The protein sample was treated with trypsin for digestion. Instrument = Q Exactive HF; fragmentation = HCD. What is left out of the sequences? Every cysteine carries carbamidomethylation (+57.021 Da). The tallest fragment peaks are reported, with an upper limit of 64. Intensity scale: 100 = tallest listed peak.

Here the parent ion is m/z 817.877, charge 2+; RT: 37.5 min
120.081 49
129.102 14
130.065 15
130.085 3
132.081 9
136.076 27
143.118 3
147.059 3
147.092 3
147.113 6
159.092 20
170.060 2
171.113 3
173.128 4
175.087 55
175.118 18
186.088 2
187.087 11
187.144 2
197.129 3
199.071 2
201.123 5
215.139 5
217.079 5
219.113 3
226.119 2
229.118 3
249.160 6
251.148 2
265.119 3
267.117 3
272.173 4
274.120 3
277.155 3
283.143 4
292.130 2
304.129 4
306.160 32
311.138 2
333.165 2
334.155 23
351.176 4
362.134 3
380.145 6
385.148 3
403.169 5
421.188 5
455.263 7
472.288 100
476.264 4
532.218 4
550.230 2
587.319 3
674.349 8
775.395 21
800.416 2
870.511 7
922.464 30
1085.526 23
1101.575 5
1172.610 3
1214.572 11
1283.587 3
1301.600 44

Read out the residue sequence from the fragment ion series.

Taking the precursor at m/z 817.877 with its charge of 2+, we get a neutral mass of 1633.739 Da.

The y ions, taken from the C-terminus, build up from water plus a proton (19.018):
y1 175.118: +156.100 = R
y? 472.288: +297.170 = an unread stretch
y? 587.319: +115.031 = D
y? 674.349: +87.030 = S
y? 775.395: +101.046 = T
y? 922.464: +147.069 = F
y? 1085.526: +163.062 = Y
y? 1214.572: +129.046 = E
y? 1301.600: +87.028 = S
End of the y ladder to MH+: 333.15 = a mass that would fit F + W

Take a proton (1.007) as the start and read the b series from the N-terminus:
b2 334.155: +333.148 = a mass that would fit F + W
b3 421.188: +87.033 = S
b4 550.230: +129.042 = E

Sequence with mass gaps: <gap 333.148>SEYFTSD<gap 297.170>R.

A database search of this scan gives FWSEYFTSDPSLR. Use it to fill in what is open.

FW weighs 333.148, for the gap of 333.148.
PSL weighs 297.169, for the gap of 297.170.
Its calculated mass is 1633.741 Da, and the precursor gives 1633.739.

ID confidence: 99%
Interpreted peaks: {"120.08": "Imm-F", "136.08": "Imm-Y", "159.09": "Imm-W", "173.13": "int. SL-CO", "175.12": "y1", "201.12": "int. SL", "274.12": "int. WS", "283.14": "int. YF-CO", "306.16": "a2", "311.14": "int. YF", "334.16": "b2", "362.13": "int. SEY-H2O", "380.15": "int. SEY", "421.19": "b3", "455.26": "y4-NH3", "472.29": "y4", "532.22": "b4-H2O", "550.23": "b4", "587.32": "y5", "674.35": "y6", "775.40": "y7", "922.46": "y8", "1085.53": "y9", "1214.57": "y10", "1283.59": "y11-H2O", "1301.60": "y11"}